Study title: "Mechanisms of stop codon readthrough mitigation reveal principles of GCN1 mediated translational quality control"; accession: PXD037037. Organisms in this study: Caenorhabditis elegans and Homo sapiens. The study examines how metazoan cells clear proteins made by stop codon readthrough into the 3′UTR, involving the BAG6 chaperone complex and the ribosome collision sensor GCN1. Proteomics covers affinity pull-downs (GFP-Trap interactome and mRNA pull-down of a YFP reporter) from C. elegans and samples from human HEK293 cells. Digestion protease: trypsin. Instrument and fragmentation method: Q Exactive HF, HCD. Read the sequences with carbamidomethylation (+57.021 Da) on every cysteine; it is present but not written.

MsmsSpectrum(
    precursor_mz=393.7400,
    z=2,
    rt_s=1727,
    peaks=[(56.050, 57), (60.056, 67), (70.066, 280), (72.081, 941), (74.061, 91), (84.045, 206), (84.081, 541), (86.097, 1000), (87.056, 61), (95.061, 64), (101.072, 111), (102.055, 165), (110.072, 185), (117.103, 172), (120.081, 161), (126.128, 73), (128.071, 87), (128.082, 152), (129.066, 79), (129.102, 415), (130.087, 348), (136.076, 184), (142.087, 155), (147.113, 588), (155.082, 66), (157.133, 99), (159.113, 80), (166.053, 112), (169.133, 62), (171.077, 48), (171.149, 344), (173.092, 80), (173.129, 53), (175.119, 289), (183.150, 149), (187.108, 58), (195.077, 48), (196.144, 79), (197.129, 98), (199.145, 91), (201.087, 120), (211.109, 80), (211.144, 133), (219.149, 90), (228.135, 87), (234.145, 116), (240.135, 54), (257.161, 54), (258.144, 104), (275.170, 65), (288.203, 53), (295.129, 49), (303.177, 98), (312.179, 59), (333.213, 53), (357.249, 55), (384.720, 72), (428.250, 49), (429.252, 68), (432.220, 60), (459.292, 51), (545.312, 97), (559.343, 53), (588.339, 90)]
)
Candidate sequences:
* VVEALQK - highly likely, 90%
Modified residues: none
Molecular formula: C35H63N9O11
Monoisotopic mass: 785.4647 Da
Share of listed intensity explained: 52%
Bonds covered: 4 of 6
Organism: Caenorhabditis elegans
Order not fixed by the main ion series: A4-L5
Peak identities:
86.097	imm L/I
72.081	imm V
147.113	y1
84.081	imm K-NH3
129.102	y1-H2O
130.087	y1-NH3
171.149	a2
84.045	imm E-H2O
102.055	imm E
101.072	imm Q
258.144	y2-NH3
199.145	b2
588.339	y5
275.170	y2
257.161	y2-H2O
459.292	y4